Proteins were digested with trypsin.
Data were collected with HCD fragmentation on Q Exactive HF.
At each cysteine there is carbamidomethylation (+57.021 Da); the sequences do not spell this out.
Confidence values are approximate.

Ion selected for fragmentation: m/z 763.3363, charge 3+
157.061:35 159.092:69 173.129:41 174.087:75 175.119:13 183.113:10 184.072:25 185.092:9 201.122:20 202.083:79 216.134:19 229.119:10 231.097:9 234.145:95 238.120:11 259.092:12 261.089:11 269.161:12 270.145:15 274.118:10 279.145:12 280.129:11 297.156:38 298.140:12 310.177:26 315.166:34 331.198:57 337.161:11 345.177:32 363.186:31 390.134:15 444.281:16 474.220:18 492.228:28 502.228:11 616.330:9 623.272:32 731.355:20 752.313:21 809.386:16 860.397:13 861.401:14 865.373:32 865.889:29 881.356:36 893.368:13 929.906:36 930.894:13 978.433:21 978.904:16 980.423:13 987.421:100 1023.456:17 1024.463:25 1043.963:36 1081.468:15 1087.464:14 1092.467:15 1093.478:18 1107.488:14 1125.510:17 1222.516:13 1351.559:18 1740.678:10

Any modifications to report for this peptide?
No reportable modification.

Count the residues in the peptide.
19 residues in total.

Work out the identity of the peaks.
ion	m/z
y2 +SK	234.145
y3 +E	363.186
y4 +E	492.228
y5 +M	623.272
y6 +E	752.313
y7 +E	881.356
y8 +V	980.423
y9 +T	1081.468
y14 2+	865.373
y15 2+ +E	929.906
y16 2+ +D	987.421
y17 2+ +I	1043.963
y18 2+ +S	1087.464
b2 +NS	202.083
b3 +I	315.166
y2-H2O	216.134
y3-H2O	345.177
y4-H2O	474.220
y16-NH3 2+	978.904
b2-H2O	184.072
b3-H2O	297.156
b3-NH3	298.140
a2	174.087
int. SI-CO	173.129
int. SI-H2O	183.113
int. SI	201.122
int. ID	229.119
int. ET	231.097
int. EE	259.092
int. EM	261.089
int. EEM	390.134
int. ESER	502.228

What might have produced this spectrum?
NSIDESERFETVEEMEESK
Chance of being right: 99%

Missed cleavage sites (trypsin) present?
Total missed: 1 (after R8).